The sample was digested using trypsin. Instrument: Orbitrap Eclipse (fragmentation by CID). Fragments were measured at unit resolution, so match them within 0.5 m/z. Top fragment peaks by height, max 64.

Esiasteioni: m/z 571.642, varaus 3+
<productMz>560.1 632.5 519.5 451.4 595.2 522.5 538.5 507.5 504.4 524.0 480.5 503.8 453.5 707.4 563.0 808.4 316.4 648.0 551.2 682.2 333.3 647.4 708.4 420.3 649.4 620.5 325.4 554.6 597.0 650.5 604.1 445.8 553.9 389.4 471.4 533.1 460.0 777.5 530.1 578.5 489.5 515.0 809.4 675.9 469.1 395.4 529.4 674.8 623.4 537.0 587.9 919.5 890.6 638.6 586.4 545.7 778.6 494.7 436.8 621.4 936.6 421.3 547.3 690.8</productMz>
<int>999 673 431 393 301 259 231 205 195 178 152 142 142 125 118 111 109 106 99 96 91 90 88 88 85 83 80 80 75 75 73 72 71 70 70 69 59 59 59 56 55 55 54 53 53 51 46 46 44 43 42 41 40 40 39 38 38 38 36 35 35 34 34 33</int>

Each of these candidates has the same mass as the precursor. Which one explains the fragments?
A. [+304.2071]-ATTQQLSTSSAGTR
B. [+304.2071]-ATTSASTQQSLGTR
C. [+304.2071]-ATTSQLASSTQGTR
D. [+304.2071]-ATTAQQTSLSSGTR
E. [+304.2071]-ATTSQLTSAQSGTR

Pick D, [+304.2071]-ATTAQQTSLSSGTR. b and y ions matched: 3 for A, 7 for B, 4 for C, 12 for D and 3 for E.

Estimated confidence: very high, 99%
Matched peaks: 325.4 is b4++, 333.3 is y3, 420.3 is y4, 421.3 is y4 13C, 503.8 is b7++, 524.0 is y10-H2O++, 538.5 is b8-H2O++, 547.3 is b8++, 578.5 is b3, 595.2 is b9-H2O++, 620.5 is y6, 621.4 is y6 13C, 647.4 is b10++, 649.4 is b4, 707.4 is y7, 777.5 is b5, 778.6 is b5 13C, 808.4 is y8, 809.4 is y8 13C, 936.6 is y9